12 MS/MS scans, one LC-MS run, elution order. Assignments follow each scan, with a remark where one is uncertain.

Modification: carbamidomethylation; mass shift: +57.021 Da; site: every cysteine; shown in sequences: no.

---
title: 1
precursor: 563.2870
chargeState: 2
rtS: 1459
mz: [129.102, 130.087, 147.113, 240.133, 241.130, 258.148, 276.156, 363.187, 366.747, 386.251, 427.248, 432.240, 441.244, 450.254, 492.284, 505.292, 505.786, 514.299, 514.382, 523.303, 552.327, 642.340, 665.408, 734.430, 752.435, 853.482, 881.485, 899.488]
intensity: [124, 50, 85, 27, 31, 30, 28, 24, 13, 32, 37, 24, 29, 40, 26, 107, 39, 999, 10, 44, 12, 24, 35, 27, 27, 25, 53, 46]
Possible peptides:
  TRKPS[Phospho]LSEK (98%)
Intensity explained: 77%
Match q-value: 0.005
Observed mass: 1124.559 Da
What each peak is: y1-H2O+ at 129.102, y1-NH3+ at 130.087, y1+ at 147.113, b2-NH3+ at 241.130, y2-H2O+ at 258.148, y2+ at 276.156, y3+ at 363.187, b3+ at 386.251, b8-H3PO4++ at 441.244, precursor-H3PO4++ at 514.299, b5-H3PO4+ at 552.327, y6-H3PO4+ at 642.340, b6-H3PO4+ at 665.408, b7-H3PO4+ at 752.435, b8-H3PO4+ at 881.485

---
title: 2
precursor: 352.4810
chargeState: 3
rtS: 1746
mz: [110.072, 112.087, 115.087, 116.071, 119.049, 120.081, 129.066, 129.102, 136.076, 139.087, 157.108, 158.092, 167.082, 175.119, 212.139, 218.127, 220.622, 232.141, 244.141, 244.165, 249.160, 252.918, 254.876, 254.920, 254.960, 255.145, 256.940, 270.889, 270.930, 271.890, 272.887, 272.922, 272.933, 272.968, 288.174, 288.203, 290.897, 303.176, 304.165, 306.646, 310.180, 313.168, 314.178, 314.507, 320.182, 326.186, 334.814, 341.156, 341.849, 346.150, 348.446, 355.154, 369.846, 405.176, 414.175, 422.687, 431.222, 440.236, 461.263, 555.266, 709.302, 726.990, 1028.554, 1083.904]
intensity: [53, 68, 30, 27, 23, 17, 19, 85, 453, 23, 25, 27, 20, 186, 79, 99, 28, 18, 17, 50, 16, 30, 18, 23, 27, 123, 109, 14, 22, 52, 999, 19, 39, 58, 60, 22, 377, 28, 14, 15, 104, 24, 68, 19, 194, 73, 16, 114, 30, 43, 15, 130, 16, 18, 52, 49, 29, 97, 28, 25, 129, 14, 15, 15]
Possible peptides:
  LYS[Phospho]GDHQR (98%)
Intensity explained: 25%
Observed mass: 1054.421 Da
What each peak is: imm. H at 110.072, imm. R-NH3 at 112.087, imm. Y at 136.076, y1-H2O+ at 157.108, y1-NH3+ at 158.092, y1+ at 175.119, y3++ at 220.622, a2+ at 249.160, y2+ at 303.176, y5++ at 306.646, y6-H3PO4++ at 341.156, y7-H3PO4++ at 422.687, y3+ at 440.236, y4+ at 555.266

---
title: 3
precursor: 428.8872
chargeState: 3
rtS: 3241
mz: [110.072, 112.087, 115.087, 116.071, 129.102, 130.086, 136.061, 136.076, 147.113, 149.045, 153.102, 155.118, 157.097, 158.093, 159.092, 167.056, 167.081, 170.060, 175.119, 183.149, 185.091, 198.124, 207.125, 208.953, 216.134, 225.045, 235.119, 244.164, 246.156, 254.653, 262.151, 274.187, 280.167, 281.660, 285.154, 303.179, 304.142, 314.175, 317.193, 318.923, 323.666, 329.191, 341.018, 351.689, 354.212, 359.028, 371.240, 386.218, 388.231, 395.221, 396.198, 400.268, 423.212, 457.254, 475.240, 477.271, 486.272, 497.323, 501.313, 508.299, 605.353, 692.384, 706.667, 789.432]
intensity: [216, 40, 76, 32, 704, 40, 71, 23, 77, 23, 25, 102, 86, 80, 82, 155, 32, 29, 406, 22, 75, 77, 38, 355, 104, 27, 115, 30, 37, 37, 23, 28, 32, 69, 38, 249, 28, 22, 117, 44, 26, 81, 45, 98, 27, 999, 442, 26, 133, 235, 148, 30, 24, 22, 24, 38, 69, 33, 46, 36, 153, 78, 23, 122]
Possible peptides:
  SKS[Phospho]LPSPHPVR (95%)
Intensity explained: 36%
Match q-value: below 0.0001
Observed mass: 1283.640 Da
What each peak is: imm. H at 110.072, imm. R-NH3 at 112.087, y1-NH3+ at 158.093, y1+ at 175.119, b2-H2O+ at 198.124, b2+ at 216.134, y4++ at 254.653, y2+ at 274.187, b3-H3PO4+ at 285.154, y5++ at 303.179, y3-NH3+ at 354.212, y3+ at 371.240, y7-H2O++ at 386.218, y7++ at 395.221, precursor-NH3+++ at 423.212, y9-H3PO4++ at 486.272, y4+ at 508.299, y5+ at 605.353, y6+ at 692.384, y7+ at 789.432

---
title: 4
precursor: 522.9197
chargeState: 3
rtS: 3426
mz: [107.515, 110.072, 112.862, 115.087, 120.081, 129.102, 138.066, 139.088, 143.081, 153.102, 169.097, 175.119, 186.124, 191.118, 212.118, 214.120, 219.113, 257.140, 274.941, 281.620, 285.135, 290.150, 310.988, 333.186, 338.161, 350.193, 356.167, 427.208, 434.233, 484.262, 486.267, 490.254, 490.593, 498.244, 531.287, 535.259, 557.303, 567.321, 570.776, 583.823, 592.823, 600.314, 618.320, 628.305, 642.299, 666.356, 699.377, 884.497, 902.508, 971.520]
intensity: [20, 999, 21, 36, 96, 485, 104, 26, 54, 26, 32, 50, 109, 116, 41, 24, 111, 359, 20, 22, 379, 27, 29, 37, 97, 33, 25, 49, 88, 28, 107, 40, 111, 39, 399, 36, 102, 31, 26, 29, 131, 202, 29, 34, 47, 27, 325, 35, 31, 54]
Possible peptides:
  HFAAASGKVS[Phospho]PTASR (99%)
Intensity explained: 79%
Observed mass: 1565.737 Da
What each peak is: imm. H at 110.072, int AA-CO at 115.087, imm. F at 120.081, int AA at 143.081, y1+ at 175.119, int GK at 186.124, int FA-CO at 191.118, int AAA at 214.120, int FA at 219.113, a2+ at 257.140, b2+ at 285.135, int FAA at 290.150, y3+ at 333.186, b3-H2O+ at 338.161, y7-H3PO4++ at 350.193, b3+ at 356.167, b4+ at 427.208, y4+ at 434.233, y10-H3PO4++ at 486.267, precursor-H3PO4+++ at 490.254, b5+ at 498.244, y5+ at 531.287, y10++ at 535.259, y12-H3PO4++ at 557.303, y11++ at 570.776, y13-H3PO4++ at 592.823, y6-H3PO4+ at 600.314, b7+ at 642.299, y14-H3PO4++ at 666.356, y7-H3PO4+ at 699.377, y9-H3PO4+ at 884.497, y10-H3PO4+ at 971.520

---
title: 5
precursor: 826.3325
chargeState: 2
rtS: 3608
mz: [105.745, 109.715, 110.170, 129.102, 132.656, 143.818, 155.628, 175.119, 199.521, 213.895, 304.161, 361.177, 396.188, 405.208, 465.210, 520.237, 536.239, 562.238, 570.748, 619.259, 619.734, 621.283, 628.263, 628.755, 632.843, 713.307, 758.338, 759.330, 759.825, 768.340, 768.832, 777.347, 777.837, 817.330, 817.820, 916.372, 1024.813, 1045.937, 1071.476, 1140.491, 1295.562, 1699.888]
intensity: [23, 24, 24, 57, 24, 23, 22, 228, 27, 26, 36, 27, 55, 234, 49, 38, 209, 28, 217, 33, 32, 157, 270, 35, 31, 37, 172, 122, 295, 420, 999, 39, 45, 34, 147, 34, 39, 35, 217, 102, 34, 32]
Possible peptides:
  QGLDS[Phospho]PSEHTDTER (99%)
Intensity explained: 47%
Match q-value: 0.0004
Observed mass: 1650.650 Da
What each peak is: y1+ at 175.119, y2+ at 304.161, b4-H2O+ at 396.188, y3+ at 405.208, y4+ at 520.237, y9++ at 536.239, y10-H3PO4++ at 570.748, y10++ at 619.734, y5+ at 621.283, y11-H3PO4++ at 628.263, y13-H3PO4++ at 713.307, y6+ at 758.338, precursor-H3PO4++ at 777.347, precursor-H2O++ at 817.330, precursor-NH3++ at 817.820, y9+ at 1071.476, y10-H3PO4+ at 1140.491

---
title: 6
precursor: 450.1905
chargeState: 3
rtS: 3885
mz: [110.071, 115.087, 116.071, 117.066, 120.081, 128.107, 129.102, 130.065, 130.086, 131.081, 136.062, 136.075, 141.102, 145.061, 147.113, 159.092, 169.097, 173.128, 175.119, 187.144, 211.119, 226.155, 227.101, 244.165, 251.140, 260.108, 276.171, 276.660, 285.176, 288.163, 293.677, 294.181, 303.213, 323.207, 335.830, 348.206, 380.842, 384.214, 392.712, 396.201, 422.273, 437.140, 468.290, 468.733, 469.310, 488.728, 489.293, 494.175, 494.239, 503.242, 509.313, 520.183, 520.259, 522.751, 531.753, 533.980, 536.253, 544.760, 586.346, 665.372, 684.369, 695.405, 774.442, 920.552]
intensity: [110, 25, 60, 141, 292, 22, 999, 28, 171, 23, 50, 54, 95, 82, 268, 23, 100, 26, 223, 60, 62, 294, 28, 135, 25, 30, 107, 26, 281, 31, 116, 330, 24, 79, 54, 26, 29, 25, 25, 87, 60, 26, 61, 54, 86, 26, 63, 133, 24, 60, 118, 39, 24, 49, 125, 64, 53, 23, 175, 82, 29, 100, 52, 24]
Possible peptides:
  GSTS[Phospho]HDDFKFK (95%)
Intensity explained: 48%
Observed mass: 1347.550 Da
What each peak is: imm. H at 110.071, a2+ at 117.066, imm. F at 120.081, y1-H2O+ at 129.102, y1-NH3+ at 130.086, b2+ at 145.061, y1+ at 147.113, y2-H2O+ at 276.171, y4-NH3++ at 276.660, y4++ at 285.176, y2+ at 294.181, y3+ at 422.273, y7++ at 468.733, y8-H3PO4++ at 503.242, y5+ at 684.369

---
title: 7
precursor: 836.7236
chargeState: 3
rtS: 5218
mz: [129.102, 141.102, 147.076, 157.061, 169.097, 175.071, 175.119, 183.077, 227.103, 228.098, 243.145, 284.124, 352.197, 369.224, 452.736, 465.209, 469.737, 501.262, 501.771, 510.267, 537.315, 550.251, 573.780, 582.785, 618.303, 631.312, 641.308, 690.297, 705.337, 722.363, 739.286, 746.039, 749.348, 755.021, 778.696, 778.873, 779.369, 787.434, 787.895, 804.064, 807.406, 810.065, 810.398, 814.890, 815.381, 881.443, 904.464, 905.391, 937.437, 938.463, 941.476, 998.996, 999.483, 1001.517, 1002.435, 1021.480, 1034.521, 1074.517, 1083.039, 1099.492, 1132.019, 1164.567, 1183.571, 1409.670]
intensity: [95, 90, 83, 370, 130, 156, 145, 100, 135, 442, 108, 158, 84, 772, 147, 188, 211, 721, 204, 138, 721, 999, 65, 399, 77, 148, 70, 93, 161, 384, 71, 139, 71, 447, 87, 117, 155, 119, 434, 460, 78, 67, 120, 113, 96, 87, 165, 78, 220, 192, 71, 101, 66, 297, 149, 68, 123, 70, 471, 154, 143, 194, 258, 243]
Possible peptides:
  SSAPADSERGPKPEPPGSGS[Phospho]PAPPR (90%)
  SSAPADSERGPKPEPPGS[Phospho]GSPAPPR (10%)
Intensity explained: 67%
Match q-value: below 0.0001
Observed mass: 2507.149 Da
What each peak is (best match): int AP-CO at 141.102, a2+ at 147.076, b2-H2O+ at 157.061, int AP at 169.097, b2+ at 175.071, y1+ at 175.119, int PE at 227.103, b3-H2O+ at 228.098, int PAD at 284.124, y3-NH3+ at 352.197, y3+ at 369.224, y10-H3PO4++ at 452.736, y11-H3PO4++ at 501.262, y5+ at 537.315, y11++ at 550.251, b14++ at 705.337, y22+++ at 755.021, y23+++ at 778.696, precursor-H3PO4+++ at 804.064, y9-H3PO4+ at 807.406, y10-H3PO4+ at 904.464, y9+ at 905.391, b20-H3PO4++ at 937.437, y19-H3PO4++ at 941.476, y20-H3PO4++ at 998.996, y11-H3PO4+ at 1001.517, y10+ at 1002.435, b22-H3PO4++ at 1021.480, y21-H3PO4++ at 1034.521, y22-H3PO4++ at 1083.039, y11+ at 1099.492, y22++ at 1132.019, b12+ at 1183.571, b14+ at 1409.670

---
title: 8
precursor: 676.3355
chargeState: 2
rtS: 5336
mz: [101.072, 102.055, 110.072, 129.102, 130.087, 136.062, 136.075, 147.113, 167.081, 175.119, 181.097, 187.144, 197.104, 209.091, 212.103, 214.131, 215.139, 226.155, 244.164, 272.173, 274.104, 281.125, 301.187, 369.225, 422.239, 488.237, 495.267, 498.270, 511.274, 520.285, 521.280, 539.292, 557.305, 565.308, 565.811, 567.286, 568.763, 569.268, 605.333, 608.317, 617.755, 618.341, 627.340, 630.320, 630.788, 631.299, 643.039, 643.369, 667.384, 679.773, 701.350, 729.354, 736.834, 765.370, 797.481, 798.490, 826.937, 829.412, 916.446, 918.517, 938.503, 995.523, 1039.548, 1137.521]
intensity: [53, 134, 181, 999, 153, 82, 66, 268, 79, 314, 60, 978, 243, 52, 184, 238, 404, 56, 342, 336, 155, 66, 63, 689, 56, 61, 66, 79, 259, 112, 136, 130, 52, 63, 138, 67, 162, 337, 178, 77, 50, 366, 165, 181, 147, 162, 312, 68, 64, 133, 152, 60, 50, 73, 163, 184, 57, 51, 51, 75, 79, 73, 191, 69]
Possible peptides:
  TLTGDVKTS[Phospho]PPR (90%)
  TLTGDVKT[Phospho]SPPR (10%)
Intensity explained: 37%
Observed mass: 1350.656 Da
What each peak is (best match): y1+ at 175.119, a2+ at 187.144, b2+ at 215.139, y2+ at 272.173, int TGD at 274.104, y3+ at 369.225, b5+ at 488.237, y10-H3PO4++ at 520.285, y5-H3PO4+ at 539.292, y10++ at 569.268, precursor-H3PO4++ at 627.340, y6-H3PO4+ at 667.384, y6+ at 765.370, y9-H3PO4+ at 938.503, y10-H3PO4+ at 1039.548, y10+ at 1137.521

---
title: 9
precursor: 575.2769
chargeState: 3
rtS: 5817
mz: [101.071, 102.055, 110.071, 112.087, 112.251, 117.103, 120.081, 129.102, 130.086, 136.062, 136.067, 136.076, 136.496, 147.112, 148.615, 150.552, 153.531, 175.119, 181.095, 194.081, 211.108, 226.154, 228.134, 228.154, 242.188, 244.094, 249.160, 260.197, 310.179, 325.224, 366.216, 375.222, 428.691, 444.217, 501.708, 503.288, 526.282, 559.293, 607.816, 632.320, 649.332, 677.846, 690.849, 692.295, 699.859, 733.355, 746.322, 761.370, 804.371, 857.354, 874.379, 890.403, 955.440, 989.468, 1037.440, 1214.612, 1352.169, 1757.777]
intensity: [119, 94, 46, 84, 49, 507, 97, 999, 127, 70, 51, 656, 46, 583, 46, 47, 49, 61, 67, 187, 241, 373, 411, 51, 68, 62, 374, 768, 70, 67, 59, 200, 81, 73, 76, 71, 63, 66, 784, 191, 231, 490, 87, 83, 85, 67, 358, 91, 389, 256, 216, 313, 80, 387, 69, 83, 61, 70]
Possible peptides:
  VQTT[Phospho]PKVEEEQDLK (98%)
Intensity explained: 59%
Observed mass: 1722.809 Da
What each peak is: imm. Q at 101.071, imm. E at 102.055, y1-H2O+ at 129.102, y1-NH3+ at 130.086, y1+ at 147.112, b2-NH3+ at 211.108, int PK at 226.154, b2+ at 228.134, y2-H2O+ at 242.188, int QD at 244.094, y2+ at 260.197, int PKV at 325.224, y3+ at 375.222, y4+ at 503.288, y9++ at 559.293, y10++ at 607.816, y5+ at 632.320, y11-H3PO4++ at 649.332, y12-H3PO4++ at 699.859, y6+ at 761.370, y13-NH3++ at 804.371, y7+ at 890.403, y8+ at 989.468, y10+ at 1214.612

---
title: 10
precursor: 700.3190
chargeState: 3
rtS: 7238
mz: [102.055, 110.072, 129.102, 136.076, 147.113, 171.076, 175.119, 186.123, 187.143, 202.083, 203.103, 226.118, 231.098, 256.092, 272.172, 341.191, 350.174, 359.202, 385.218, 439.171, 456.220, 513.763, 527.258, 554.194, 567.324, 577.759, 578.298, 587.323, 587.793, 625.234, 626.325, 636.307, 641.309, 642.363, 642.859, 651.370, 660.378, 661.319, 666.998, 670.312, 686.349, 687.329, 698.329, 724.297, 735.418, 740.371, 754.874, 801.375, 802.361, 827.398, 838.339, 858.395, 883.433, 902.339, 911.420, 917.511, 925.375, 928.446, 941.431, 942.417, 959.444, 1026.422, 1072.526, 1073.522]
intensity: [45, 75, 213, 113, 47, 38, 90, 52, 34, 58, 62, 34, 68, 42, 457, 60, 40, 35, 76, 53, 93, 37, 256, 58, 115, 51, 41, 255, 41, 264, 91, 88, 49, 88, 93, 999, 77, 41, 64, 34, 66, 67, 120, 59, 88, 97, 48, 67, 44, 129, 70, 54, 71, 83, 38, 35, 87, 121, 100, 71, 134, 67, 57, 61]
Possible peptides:
  TGQIFSLNSKS[Phospho]GEIT[Phospho]TQK (20%)
  TGQIFSLNSKS[Phospho]GEITT[Phospho]QK (20%)
Observed mass: 2097.935 Da
What each peak is (best match): imm. E at 102.055, y1-H2O+ at 129.102, y1+ at 147.113, y9-H3PO4++ at 527.258, y5+ at 670.312, y14-H3PO4++ at 801.375

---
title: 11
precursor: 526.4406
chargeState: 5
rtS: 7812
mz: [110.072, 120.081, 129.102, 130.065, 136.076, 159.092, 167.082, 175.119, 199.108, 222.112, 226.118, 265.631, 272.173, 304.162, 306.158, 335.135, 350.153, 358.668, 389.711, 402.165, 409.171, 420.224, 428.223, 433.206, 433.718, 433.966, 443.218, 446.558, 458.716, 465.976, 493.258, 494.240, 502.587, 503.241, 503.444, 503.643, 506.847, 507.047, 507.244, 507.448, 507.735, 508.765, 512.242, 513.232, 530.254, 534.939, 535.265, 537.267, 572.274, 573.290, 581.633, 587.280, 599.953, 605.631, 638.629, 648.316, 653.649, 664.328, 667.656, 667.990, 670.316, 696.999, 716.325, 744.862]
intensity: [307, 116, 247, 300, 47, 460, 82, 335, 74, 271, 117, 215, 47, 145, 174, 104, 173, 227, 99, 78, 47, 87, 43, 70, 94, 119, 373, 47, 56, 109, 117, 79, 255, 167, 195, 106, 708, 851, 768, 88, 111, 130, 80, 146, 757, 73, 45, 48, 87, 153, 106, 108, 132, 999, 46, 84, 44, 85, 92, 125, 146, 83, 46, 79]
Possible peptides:
  RT[Phospho]LDSDEERPRPAPPDWSHMR (45%)
  RTLDS[Phospho]DEERPRPAPPDWSHMR (45%)
Observed mass: 2627.167 Da
What each peak is (best match): imm. H at 110.072, imm. W at 159.092, y1+ at 175.119, y3++ at 222.112, y4++ at 265.631, y2+ at 306.158, y5-NH3++ at 350.153, y5++ at 358.668, y3+ at 443.218, precursor-H3PO4^5 at 506.847, precursor-H3PO4^5 iso1 at 507.047, precursor-H3PO4^5 iso2 at 507.244, precursor-H3PO4^5 iso3 at 507.448, y4-H2O+ at 512.242, y8++ at 513.232, y4+ at 530.254, y13+++ at 534.939, b15+++ at 599.953, b6-H3PO4+ at 670.316, y5+ at 716.325

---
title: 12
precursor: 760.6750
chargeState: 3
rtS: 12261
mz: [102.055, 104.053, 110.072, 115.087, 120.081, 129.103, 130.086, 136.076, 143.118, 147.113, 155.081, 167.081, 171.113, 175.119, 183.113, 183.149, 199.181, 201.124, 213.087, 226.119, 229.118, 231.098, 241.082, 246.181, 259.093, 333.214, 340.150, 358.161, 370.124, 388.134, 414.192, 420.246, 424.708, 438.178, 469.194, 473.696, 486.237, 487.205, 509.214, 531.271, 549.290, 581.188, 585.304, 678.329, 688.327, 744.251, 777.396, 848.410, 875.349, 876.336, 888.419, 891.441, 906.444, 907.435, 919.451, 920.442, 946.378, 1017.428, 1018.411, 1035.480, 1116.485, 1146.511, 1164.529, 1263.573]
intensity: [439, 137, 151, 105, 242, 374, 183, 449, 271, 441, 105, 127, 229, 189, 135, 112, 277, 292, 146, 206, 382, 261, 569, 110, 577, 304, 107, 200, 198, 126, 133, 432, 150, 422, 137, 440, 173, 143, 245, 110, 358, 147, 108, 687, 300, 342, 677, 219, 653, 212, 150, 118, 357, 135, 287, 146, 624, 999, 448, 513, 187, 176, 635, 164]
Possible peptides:
  RGS[Phospho]MSYLAAVEEEVEESSVK (90%)
  RGSMS[Phospho]YLAAVEEEVEESSVK (5%)
Intensity explained: 80%
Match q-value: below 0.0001
Observed mass: 2279.003 Da
What each peak is (best match): imm. E at 102.055, imm. M at 104.053, y1-H2O+ at 129.103, y1-NH3+ at 130.086, imm. Y at 136.076, int AV-CO at 143.118, y1+ at 147.113, int AV at 171.113, int VE-CO at 201.124, int VE at 229.118, int EE-CO at 231.098, int EE-H2O at 241.082, y2+ at 246.181, int EE at 259.093, y3+ at 333.214, int VEE-H2O at 340.150, int VEE at 358.161, int EEE-H2O at 370.124, int EEE at 388.134, b4-H3PO4+ at 414.192, y4+ at 420.246, b8-H3PO4++ at 424.708, b7++ at 438.178, b8++ at 473.696, int VEEE at 487.205, b9++ at 509.214, y5-H2O+ at 531.271, y5+ at 549.290, b5-H2O+ at 581.188, y6+ at 678.329, b6-H2O+ at 744.251, y7+ at 777.396, b8-H3PO4+ at 848.410, b7+ at 875.349, y8-H2O+ at 888.419, y8+ at 906.444, b9-H3PO4+ at 919.451, b8+ at 946.378, b9+ at 1017.428, y9+ at 1035.480, b10+ at 1116.485, y10-H2O+ at 1146.511, y10+ at 1164.529

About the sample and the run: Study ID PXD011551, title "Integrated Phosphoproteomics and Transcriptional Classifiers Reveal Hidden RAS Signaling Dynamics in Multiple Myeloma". In terms of species, the sample is from Homo sapiens. The sample: health: multiple myeloma; strain: AMO-1; extract: phosphopeptide enrichment (Fe3+-IMAC). Protease for the digest: trypsin. The peptide ions were fragmented by HCD; the mass spectrometer was Q Exactive Plus.